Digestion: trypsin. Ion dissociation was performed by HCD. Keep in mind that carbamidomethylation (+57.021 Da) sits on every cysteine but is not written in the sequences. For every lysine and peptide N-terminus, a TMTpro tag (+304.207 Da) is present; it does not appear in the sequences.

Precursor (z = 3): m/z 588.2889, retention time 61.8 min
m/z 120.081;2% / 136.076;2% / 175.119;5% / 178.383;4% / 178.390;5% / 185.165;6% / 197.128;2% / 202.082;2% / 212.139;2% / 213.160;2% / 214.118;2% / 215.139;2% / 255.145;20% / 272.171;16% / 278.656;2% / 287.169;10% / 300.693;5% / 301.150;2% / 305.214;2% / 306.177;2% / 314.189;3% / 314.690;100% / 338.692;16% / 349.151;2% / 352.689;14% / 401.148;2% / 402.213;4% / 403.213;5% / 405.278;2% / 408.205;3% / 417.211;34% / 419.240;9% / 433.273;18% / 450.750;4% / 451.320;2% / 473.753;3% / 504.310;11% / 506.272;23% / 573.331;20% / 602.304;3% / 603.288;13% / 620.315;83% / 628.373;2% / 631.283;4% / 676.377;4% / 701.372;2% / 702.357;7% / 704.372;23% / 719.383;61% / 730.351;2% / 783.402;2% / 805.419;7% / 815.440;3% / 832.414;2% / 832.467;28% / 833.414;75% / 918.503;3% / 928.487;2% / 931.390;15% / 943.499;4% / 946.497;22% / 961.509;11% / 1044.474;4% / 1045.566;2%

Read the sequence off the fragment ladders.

The precursor ion (m/z 588.2889, charge 3+) has a neutral mass of 1761.845 Da.

Reading the y ions from the C-terminus, with water plus a proton (19.018) as the start:
y1 175.119: +156.101 = R
y2 272.171: +97.052 = P
y3 419.240: +147.069 = F
y4 506.272: +87.032 = S
y5 620.315: +114.043 = N
y6 719.383: +99.068 = V
y7 832.467: +113.084 = L/I
y8 961.509: +129.042 = E
Mass difference, last y ion to MH+: 801.34 = unidentified residues

b-ion series, N-terminus onward, starting at 1.007 (a proton):
b1 433.273: +432.266 = Q with the terminal +304.21
b2 504.310: +71.037 = A
b? 931.390: +427.080 = unidentified residues
b? 1044.474: +113.084 = L/I

Joining the ladders at b 504.310 and y 961.509: 298.04 = unidentified residues

Putting the steps together: QA{298.04}ELVNSFPR. This is not a full sequence. Each L may be isoleucine.

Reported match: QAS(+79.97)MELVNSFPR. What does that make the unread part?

298.04 = S(+79.97)M (calculated 298.039)
The peptide's calculated mass is 1761.845 Da.

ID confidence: 0.99
Peak assignments: 620.32: y5, 833.41: b5-H3PO4, 719.38: y6, 832.47: y7, 704.37: b4-H3PO4, 506.27: y4, 946.50: b6-H3PO4, 573.33: b3-H3PO4, 255.15: y2-NH3, 433.27: b1, 272.17: y2, 931.39: b5, 603.29: y5-NH3, 961.51: y8, 504.31: b2, 419.24: y3, 702.36: y6-NH3, 185.17: int. LV-CO, 175.12: y1, 943.50: y8-H2O, 402.21: y3-NH3, 1044.47: b6, 815.44: y7-NH3, 602.30: y5-H2O, 120.08: immonium F, 213.16: int. LV, 202.08: int. NS, 305.21: intact tag, 214.12: int. VN, 349.15: int. NSF, 1045.57: b7-H3PO4, 701.37: y6-H2O, 301.15: int. VNS, 405.28: a1